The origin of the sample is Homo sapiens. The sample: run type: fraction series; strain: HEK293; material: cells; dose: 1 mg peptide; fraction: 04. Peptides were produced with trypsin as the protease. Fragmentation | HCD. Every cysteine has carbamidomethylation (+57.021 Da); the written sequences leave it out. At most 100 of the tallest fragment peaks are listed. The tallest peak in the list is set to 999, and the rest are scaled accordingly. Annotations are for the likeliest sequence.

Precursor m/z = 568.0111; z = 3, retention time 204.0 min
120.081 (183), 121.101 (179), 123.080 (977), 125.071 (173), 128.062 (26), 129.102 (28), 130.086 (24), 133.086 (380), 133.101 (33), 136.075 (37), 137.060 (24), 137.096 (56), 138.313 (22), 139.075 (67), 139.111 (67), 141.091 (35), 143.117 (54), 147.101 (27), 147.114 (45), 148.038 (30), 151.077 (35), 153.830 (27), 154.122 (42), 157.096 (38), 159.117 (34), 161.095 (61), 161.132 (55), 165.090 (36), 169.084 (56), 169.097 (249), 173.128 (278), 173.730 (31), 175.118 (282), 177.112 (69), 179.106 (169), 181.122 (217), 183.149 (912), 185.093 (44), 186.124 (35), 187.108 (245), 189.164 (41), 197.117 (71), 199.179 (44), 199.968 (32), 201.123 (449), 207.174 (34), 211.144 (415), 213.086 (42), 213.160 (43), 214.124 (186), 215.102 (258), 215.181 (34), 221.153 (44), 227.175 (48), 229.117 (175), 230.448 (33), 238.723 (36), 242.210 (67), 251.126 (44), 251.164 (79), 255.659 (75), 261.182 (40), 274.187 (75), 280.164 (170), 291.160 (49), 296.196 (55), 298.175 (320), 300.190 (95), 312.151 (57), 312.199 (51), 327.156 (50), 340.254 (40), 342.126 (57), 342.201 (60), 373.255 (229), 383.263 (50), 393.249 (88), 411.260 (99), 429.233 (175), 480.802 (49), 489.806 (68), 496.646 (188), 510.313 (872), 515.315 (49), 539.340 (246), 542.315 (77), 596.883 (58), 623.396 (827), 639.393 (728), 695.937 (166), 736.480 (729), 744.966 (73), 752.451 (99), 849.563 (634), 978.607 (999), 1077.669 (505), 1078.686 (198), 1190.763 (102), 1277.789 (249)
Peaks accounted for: y1 (175.12), y2 (274.19), y3 (373.26), y4 (510.31), y4++ (255.66), y5 (623.40), y5++ (312.20), y6 (736.48), y7 (849.56), y8 (978.61), y8++ (489.81), y9 (1077.67), y9++ (539.34), y10 (1190.76), y11 (1277.79), y11++ (639.39), y12++ (695.94), y13+++ (496.65), b2 (215.10), b3 (312.15), y8-H2O++ (480.80), a2 (187.11), int LS-CO (173.13), int PL-CO (183.15), int N[Deamidated]P-CO (185.09), int II-CO (199.18), int LS (201.12), int PL (211.14), int N[Deamidated]P (213.09), int LV (213.16), int II (227.18), int VE (229.12), int PLS-H2O (280.16), int PLS (298.18), int SLV (300.19), int LVE (342.20), int PLSL (411.26), int SLVE (429.23)
Sequence: VN[Deamidated]PLSLVEIILHVVR 99%
Monoisotopic mass: 1701.0189 Da
Mass error: -4.4 ppm
Bond coverage: 13 of 14
Protein: 26S proteasome non-ATPase regulatory subunit 13 (PSMD13, Q9UNM6)
Residues: 71-85
Taxon: Homo sapiens
Measured neutral mass: 1701.011 Da
Stretches of unproven order: V1-N2